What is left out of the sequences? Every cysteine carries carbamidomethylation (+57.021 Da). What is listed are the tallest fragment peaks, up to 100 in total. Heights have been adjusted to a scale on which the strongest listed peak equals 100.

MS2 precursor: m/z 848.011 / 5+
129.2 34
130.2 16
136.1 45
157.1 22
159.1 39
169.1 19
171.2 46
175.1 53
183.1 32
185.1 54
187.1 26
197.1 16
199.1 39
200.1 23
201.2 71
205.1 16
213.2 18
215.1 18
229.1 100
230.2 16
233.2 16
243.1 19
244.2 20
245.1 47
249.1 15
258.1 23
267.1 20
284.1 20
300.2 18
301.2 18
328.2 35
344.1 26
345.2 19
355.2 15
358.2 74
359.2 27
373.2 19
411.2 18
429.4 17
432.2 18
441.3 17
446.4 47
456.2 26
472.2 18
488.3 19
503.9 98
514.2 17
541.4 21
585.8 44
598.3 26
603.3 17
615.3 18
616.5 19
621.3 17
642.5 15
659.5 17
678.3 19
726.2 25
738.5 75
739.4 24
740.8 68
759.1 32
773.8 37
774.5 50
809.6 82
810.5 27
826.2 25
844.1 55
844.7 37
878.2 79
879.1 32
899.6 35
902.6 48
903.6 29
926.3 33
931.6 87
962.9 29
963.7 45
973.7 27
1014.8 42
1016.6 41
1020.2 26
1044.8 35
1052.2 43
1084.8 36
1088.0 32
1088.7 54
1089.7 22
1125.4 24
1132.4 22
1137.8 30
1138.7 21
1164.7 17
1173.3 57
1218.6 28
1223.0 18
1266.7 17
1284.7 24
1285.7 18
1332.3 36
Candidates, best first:
1. IDEVEYDPAYHELMSVAVSYGLHAAPWADDRPGAHVVR [99%]
Chemical formula: C190H279N51O58S
Calculated monoisotopic mass: 4235.0171 Da
Backbone bonds with an ion: 14 of 37
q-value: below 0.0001
From protein: Acyl-CoA dehydrogenase (MSMEG_1387, A0QS85)
Residues: 86-123
Measured neutral mass: 4235.019 Da
Order not fixed by the main ion series: I1-D2, V4-Y10, H11-S15, Y20-L22, H23-A25, P26-D29, R31-H35
Assignments: b2 at 229.1, y9^2 at 503.9, y16^2 at 878.2, y13^2 at 738.5, b3 at 358.2, a2 at 201.2, y22^2 at 1173.3, y1 at 175.1, y8^2 at 446.4, imm(Y) at 136.1, y28^3 at 1014.8, imm(W) at 159.1, y19^2 at 1044.8, y20^2 at 1088.0, y21^2 at 1137.8, y3^2 at 187.1, y1-H2O at 157.1, y3 at 373.2, y23^2 at 1223.0, y6-NH3 at 621.3, y3-H2O at 355.2

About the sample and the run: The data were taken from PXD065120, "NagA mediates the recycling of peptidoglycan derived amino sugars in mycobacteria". Sample from Mycolicibacterium smegmatis. Recorded for this sample: material: whole cells; medium: Middlebrook 7H9; time: mid-exponential phase (OD600 0.8); genotype: nagA deletion mutant. The digestion used trypsin. Spectra from Orbitrap Fusion. MS2 resolution: low (0.5 m/z tolerance).